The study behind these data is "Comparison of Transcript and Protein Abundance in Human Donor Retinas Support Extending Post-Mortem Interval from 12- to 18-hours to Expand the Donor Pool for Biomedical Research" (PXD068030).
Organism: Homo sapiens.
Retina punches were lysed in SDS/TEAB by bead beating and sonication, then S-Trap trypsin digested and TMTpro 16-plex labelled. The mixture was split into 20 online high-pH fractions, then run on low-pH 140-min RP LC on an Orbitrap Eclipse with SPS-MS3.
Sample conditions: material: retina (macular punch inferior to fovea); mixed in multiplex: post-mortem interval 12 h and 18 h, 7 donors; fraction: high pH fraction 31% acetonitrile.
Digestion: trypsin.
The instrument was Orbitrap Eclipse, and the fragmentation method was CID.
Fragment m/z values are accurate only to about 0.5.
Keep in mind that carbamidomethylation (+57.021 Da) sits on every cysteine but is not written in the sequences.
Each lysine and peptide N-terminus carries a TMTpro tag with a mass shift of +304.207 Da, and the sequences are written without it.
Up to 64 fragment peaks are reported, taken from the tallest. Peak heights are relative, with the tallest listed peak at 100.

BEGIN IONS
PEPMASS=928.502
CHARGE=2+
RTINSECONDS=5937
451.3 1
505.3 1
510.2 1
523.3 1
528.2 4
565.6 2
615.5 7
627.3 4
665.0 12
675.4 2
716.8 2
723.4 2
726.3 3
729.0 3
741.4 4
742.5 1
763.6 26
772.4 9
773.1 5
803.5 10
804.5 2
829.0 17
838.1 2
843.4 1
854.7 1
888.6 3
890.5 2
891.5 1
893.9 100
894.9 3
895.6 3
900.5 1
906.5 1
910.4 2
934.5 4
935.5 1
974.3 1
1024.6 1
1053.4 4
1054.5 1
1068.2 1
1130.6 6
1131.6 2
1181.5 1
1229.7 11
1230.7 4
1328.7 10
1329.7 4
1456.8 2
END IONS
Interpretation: SLGLQMPVVVQSMY, very strong
Modifications: only the fixed ones; Chemical formula: C77[13C]7H139N17[15N]2O23S2; Theoretical neutral mass: 1854.9908 Da; Intensity explained: 25%; Protein match: Phytanoyl-CoA dioxygenase domain-containing protein 1 (PHYHD1, Q5SRE7); Position in protein: 129-142; Protein's organism: Homo sapiens; Termini: one end was not made by the enzyme; Order not fixed by the main ion series: S1-L4, P7-V8, S12-Y14
Annotation: 528.2 = y(4), 627.3 = y(5), 726.3 = y(6), 1053.4 = y(9), 675.4 = b(4), 803.5 = b(5), 934.5 = b(6), 1130.6 = b(8), 1229.7 = b(9), 1328.7 = b(10), 1456.8 = b(11), 804.5 = b(5) M+1, 935.5 = b(6) M+1, 1054.5 = y(9) M+1, 1131.6 = b(8) M+1, 1230.7 = b(9) M+1, 1329.7 = b(10) M+1